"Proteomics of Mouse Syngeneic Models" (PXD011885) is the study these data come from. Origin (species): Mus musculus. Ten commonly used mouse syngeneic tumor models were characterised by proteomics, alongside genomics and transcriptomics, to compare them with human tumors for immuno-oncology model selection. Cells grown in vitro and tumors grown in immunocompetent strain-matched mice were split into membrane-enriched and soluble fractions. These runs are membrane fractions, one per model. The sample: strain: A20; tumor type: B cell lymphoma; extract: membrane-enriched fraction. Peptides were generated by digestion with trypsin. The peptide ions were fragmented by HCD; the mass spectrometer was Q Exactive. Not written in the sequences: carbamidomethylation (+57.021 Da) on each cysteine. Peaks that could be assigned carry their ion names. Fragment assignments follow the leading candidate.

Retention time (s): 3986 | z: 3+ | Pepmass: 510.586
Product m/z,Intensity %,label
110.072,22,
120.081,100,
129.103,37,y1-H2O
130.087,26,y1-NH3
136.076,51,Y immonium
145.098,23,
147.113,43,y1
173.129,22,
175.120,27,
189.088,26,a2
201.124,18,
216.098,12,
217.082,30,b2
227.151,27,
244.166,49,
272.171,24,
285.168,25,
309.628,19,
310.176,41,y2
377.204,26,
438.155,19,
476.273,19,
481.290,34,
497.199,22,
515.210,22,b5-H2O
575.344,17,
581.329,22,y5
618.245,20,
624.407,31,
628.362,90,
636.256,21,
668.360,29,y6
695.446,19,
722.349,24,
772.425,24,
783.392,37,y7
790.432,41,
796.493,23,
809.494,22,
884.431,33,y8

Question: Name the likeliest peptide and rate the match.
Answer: DTQTSITDSSAIYK, probability 0.99

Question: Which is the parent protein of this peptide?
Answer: Signal recognition particle receptor subunit beta (Srprb, P47758), residues 89 to 102.

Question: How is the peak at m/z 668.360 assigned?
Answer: m/z 668.360 represents y6, namely the last 6 residues (SSAIYK), charge 1+.

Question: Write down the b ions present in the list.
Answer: b2.